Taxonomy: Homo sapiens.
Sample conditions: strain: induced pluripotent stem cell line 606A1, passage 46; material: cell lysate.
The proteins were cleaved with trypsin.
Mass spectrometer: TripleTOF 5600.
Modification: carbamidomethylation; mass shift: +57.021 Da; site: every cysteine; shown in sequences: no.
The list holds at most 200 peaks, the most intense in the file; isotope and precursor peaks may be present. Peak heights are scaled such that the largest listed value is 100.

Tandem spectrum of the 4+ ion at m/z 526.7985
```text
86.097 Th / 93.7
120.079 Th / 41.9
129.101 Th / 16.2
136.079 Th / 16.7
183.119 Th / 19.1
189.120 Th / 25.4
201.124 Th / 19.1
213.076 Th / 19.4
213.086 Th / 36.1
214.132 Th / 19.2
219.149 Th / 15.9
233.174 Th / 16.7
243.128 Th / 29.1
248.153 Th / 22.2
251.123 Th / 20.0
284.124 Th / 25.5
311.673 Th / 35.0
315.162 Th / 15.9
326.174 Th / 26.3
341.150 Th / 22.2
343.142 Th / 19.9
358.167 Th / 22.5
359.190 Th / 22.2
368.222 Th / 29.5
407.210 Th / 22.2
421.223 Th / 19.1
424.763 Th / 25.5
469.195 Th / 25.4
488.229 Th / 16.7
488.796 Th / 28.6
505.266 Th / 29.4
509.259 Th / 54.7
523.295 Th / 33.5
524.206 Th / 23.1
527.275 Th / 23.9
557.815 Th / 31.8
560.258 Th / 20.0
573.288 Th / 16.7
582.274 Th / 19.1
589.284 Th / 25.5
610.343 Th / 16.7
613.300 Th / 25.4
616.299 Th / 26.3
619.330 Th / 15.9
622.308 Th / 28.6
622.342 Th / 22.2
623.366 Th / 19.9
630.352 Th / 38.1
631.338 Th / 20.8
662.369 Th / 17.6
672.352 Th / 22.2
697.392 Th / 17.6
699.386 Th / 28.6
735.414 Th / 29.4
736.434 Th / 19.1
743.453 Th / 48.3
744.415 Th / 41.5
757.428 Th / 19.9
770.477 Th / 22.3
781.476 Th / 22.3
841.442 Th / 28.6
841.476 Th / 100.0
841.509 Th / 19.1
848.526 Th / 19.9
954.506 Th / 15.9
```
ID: RQSHLLLQSSIPDQQLLK [90%]
Mods: none
Chemical formula: C92H158N28O28
Calculated mass: 2103.1800 Da
Intensity explained: 32%
Cleavages seen: 7 of 17
Taxon: Homo sapiens
Observed mass: 2103.165 Da
Fragment assignments:
86.097: immonium L/I
129.101: y1-H2O
311.673: b5^2
368.222: b6^2
424.763: b7^2
488.796: b8^2
509.259: b4
523.295: b9-H2O^2
622.342: b5
623.366: b11-H2O^2
735.414: b6
744.415: y6
841.476: y7
848.526: b7